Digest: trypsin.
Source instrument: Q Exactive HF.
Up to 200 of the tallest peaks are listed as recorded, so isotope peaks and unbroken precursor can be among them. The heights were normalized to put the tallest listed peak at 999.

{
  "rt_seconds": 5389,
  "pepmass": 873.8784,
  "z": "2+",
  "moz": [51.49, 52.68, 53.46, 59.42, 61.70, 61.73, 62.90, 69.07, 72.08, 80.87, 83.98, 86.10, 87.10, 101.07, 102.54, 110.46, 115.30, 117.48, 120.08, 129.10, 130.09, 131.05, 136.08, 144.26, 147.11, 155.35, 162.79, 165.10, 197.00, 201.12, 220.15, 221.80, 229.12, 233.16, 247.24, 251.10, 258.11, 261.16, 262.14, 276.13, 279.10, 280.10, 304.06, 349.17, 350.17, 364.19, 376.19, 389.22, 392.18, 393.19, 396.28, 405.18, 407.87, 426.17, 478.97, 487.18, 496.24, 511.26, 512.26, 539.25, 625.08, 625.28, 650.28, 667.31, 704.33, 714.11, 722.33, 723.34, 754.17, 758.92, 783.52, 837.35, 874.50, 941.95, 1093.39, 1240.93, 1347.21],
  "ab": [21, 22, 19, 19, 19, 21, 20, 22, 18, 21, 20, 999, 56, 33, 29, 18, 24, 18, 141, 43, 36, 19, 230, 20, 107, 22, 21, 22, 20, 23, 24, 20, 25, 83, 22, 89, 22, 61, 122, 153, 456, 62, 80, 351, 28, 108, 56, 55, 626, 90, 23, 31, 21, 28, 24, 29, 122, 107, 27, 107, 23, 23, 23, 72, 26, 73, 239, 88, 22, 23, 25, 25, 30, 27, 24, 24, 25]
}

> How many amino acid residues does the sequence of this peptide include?
Its length is 14 residues.

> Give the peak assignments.
  86.10 imm. L/I
  87.10 imm. L/I+i
  101.07 imm. Q
  120.08 imm. F
  129.10 y1-H2O
  130.09 y1-NH3
  136.08 imm. Y
  147.11 y1
  201.12 internal DI-CO
  229.12 internal DI
  233.16 internal IF-CO
  251.10 a2
  258.11 internal QE
  261.16 internal IF
  262.14 y2
  276.13 internal FQ
  279.10 b2
  280.10 b2+i
  349.17 y3
  350.17 y3+i
  364.19 a3
  376.19 internal DIF
  389.22 internal IFQ
  392.18 b3
  393.19 b3+i
  405.18 internal FQE
  487.18 internal QEND
  496.24 y4
  511.26 a4
  512.26 a4+i
  539.25 b4
  650.28 b5-NH3
  667.31 b5
  704.33 y6-H2O
  722.33 y6
  723.34 y6+i
  837.35 y7

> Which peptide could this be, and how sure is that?
* YDIFQENDPEFSDK (very high, 99%)

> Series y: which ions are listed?
y1, y2, y3, y4, y6 and y7.

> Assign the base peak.
Peak m/z 86.10 -> imm. L/I: the immonium ion of leucine or isoleucine.

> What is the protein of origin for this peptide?
Alcohol dehydrogenase (NADP ) (CNAG_01896, J9VUF9), residues 310 to 323.

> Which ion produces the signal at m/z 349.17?
What appears at m/z 349.17 is y3, namely the last 3 residues (SDK), charge 1+.